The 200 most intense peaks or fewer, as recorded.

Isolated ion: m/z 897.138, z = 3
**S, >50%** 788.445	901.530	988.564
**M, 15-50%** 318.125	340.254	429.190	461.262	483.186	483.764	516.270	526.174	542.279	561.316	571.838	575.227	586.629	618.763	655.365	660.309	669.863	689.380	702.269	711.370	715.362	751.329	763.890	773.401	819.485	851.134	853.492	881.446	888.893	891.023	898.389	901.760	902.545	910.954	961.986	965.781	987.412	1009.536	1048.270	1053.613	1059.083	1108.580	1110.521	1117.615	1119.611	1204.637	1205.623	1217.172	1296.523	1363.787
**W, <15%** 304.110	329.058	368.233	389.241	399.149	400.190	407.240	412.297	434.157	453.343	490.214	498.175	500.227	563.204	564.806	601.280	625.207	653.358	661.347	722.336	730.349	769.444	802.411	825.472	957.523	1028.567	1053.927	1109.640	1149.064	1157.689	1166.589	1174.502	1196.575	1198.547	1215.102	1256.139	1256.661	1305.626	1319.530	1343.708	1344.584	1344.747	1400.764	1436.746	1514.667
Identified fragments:
- 389.24: y3
- 561.32: y5
- 689.38: y6
- 788.45: y7
- 901.53: y8
- 988.56: y9
- 1117.62: y10
- 1204.64: y11
- 910.95: y17 2+
- 340.25: b3
- 453.34: b4
- 1110.52: y21-NH3 2+
Suggested sequence: ILILDEATSALDTESESLVQTALEK
Chance of being right: 0.90
PTMs: none
Theoretical neutral mass: 2688.3957 Da
Explained intensity: 26%
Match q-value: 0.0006
Organism: Mus musculus
Stretches of unproven order: D5-T8, S9-E14, T21-A22, L23-K25

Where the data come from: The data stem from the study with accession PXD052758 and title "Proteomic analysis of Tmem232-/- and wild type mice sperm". Sample: Mus musculus. Sample conditions: material: sperm from caudal epididymis; time: 8 weeks old; multiplexed genotypes: Tmem232 knockout and wild type. Enzyme used for proteolysis: trypsin. MS/MS acquired on timsTOF Pro. Charge deconvolution was applied to those fragments whose charge was readable.